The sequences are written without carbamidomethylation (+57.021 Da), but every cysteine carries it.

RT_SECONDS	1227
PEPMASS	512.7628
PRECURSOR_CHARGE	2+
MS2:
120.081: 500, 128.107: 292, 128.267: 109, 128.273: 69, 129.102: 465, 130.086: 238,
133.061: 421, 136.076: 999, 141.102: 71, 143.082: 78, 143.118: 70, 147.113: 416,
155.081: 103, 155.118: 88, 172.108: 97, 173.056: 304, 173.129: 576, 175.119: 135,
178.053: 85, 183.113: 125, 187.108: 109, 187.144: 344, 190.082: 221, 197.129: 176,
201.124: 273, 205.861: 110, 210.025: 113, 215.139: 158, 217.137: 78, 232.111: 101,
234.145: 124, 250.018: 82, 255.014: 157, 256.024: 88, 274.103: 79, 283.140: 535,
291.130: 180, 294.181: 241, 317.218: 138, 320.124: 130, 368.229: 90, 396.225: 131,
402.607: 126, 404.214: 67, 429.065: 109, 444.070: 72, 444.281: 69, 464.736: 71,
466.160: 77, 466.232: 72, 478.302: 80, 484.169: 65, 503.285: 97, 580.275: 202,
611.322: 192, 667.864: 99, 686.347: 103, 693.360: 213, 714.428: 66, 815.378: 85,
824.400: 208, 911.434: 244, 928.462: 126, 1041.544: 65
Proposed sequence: LSMINTMSK
Certainty: 99%
Could also be: none
PTMs: none; Chemical formula: C42H77N11O14S2; Precursor mass error: +1.7 ppm; Share of listed intensity explained: 28%; Protein: Endophilin-A1 (SH3GL2, Q99962); Measured neutral mass: 1023.511 Da
Peak assignments:
129.102: y1-18
130.086: y1-17
147.113: y1
173.129: a2
183.113: b2-18
201.124: b2
234.145: y2
466.232: y4
580.275: y5
693.360: y6
824.400: y7
911.434: y8

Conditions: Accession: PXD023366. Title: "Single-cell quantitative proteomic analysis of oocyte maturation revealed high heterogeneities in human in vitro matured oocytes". Species of origin: Homo sapiens. Sample conditions: material: oocyte (single cell); time: metaphase II; treatment: in vitro maturation. Protease: trypsin. Spectra from Q Exactive HF, fragmentation method HCD.